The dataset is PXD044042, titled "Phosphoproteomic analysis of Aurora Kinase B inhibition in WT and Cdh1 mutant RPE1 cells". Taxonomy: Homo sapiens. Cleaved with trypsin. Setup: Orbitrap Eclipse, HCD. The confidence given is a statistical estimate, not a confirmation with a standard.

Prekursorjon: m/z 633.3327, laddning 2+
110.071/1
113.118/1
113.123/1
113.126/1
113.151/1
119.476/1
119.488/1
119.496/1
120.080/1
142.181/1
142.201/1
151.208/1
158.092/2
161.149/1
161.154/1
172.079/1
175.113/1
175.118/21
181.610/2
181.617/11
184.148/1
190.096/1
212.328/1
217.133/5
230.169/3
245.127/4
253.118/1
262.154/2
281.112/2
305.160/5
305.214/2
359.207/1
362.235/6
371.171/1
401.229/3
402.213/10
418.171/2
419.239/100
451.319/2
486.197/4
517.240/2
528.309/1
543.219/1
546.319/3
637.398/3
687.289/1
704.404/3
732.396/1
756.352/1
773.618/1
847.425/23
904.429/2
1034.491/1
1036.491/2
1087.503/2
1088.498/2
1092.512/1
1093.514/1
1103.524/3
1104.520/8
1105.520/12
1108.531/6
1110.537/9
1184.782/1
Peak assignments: 175.118 y1+; 419.239 y3+; 904.429 y7+; 362.235 b1+; 546.319 b3+; 732.396 b4+; 847.425 b5+; 158.092 y1-NH3+; 305.160 y2-NH3+; 401.229 y3-H2O+; 402.213 y3-NH3+; 517.240 y4-NH3+; 528.309 b3-H2O+; 704.404 a4+; 217.133 internal-PF-CO; 245.127 internal-PF; 371.171 internal-PSW; 486.197 internal-PSWD; 120.080 immonium F; 305.214 intact tag
Sequence: [+304.2071]-GPSWDPFR
How sure: highly likely, 95%
Modifications: a TMTpro tag on the N-terminus
Monoisotopic mass: 1264.6525 Da
Precursor mass error: -1.3 ppm
Explained intensity: 66%
Bonds covered: 5 of 7
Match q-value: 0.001
From protein: Heat shock protein beta-1 (HSPB1, P04792)
Residues the ladder does not order: P2-S3, P6-F7